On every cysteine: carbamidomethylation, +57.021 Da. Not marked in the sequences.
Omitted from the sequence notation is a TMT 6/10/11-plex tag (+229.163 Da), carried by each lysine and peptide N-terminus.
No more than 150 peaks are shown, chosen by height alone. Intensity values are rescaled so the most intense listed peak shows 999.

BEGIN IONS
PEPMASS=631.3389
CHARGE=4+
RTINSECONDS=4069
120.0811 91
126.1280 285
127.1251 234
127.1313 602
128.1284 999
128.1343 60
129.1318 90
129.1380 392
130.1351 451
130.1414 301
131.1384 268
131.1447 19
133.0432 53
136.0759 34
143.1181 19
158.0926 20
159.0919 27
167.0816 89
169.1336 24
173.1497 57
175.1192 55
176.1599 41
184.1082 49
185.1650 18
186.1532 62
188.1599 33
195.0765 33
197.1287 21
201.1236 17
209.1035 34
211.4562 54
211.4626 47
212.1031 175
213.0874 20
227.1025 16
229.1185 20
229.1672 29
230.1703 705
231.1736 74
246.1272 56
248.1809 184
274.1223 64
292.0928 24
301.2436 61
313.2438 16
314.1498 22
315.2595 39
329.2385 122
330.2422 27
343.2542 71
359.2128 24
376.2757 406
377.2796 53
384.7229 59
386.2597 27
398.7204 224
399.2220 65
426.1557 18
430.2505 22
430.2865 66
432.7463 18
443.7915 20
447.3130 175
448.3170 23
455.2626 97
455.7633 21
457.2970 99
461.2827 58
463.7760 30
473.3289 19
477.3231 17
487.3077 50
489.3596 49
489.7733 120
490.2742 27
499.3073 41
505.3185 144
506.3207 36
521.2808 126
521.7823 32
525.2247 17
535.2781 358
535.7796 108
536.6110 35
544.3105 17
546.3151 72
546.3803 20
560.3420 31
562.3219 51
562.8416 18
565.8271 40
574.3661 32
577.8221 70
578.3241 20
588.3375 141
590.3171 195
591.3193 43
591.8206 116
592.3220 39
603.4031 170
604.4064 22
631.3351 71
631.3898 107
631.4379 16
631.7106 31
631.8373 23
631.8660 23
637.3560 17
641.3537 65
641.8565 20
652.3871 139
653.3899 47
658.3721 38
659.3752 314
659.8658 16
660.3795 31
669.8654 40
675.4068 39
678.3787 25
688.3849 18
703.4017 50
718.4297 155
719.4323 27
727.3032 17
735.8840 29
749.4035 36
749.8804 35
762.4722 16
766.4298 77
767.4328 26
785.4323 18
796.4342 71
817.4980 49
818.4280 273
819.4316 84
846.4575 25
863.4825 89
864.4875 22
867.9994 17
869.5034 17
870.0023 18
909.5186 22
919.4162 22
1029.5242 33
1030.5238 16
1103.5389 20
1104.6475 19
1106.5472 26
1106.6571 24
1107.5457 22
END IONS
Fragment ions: 376.2757 [y1+], 447.3130 [y2+], 546.3803 [y3+], 603.4031 [y4+], 343.2542 [b1+], 457.2970 [b2+], 588.3375 [b3+], 659.3752 [b4+], 796.4342 [b5+], 398.7204 [b5++], 909.5186 [b6+], 455.2626 [b6++], 535.2781 [b7++], 591.8206 [b8++], 641.3537 [b9++], 669.8654 [b10++], 749.8804 [b11++], 430.2865 [y2-NH3+], 1029.5242 [b17-H2O++], 315.2595 [a1+], 560.3420 [a3+], 426.1557 [int(GCHA)], 133.0432 [immonium C(cam)], 230.1703 [tag ion], 126.1280 [reporter ion], 127.1251 [reporter ion], 127.1313 [reporter ion], 128.1284 [reporter ion], 128.1343 [reporter ion], 129.1318 [reporter ion], 129.1380 [reporter ion], 130.1351 [reporter ion], 130.1414 [reporter ion], 131.1384 [reporter ion], 131.1447 [reporter ion], 231.1736 [tag ion isotope], 377.2796 [y1+ isotope], 399.2220 [b5++ isotope], 448.3170 [y2+ isotope], 455.7633 [b6++ isotope], 535.7796 [b7++ isotope], 592.3220 [b8++ isotope], 604.4064 [y4+ isotope], 641.8565 [b9++ isotope], 660.3795 [b4+ isotope]
Peptide: INMAHLCIVGCHAVNGVAK
Probability correct: 90%
Modified residues: only the fixed ones
Formula: C103[13C]8H186N30[15N]2O28S3
Monoisotopic mass: 2521.3486 Da
Mass error: -8.7 ppm
Share of listed intensity explained: 60%
Species: Mus musculus
Measured neutral mass: 2521.326 Da
Order not shown by the fragments: H12-N15

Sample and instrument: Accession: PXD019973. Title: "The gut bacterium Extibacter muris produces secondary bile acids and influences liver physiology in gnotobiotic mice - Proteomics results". Sampled organism(s): Mus musculus. Proteins were subjected to digestion with trypsin. Mass spectrometer: Q Exactive HF.